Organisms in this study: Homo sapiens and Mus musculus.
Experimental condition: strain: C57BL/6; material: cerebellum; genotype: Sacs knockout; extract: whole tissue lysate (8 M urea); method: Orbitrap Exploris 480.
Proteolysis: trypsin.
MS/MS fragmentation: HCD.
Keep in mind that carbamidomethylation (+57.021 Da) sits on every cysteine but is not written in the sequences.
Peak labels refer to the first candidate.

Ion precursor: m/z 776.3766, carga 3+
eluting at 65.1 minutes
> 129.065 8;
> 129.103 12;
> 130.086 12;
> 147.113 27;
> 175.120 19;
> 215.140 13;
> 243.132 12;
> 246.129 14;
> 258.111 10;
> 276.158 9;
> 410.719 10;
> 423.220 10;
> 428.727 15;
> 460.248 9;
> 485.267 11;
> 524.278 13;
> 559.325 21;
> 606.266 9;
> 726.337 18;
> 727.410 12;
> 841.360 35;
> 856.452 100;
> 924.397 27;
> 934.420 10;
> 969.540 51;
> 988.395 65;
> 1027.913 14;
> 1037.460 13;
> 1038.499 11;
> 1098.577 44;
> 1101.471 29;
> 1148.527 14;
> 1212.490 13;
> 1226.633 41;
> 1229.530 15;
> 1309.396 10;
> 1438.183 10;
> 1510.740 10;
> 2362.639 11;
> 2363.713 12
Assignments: 129.10 y1-H2O; 130.09 y1-NH3; 147.11 y1; 215.14 int. EL-CO; 243.13 int. EL; 258.11 int. EQ; 276.16 y2; 423.22 y3; 428.73 b8 2+; 460.25 b4; 485.27 b9 2+; 524.28 y4; 559.33 b5; 606.27 y10-H2O 2+; 726.34 y6; 727.41 b7; 841.36 y7; 856.45 b8; 924.40 y8-CH4SO; 934.42 y16 2+; 969.54 b9; 988.40 y8; 1098.58 b10; 1101.47 y9; 1212.49 y10-NH3; 1226.63 b11; 1229.53 y10
ID: TTTRVPAELEQIM(+15.99)DSDTFEK [99%]
Modifications: oxidation on M13
Formula: C98H159N25O38S
Share of listed intensity explained: 80%
Bonds covered: 14 of 19
Source protein: CAAX prenyl protease 1 homolog (Zmpste24, Q80W54)
Protein positions: 47-66
Precursor neutral mass: 2326.108 Da
Stretches of unproven order: T1-R4, P6-A7, S15-D16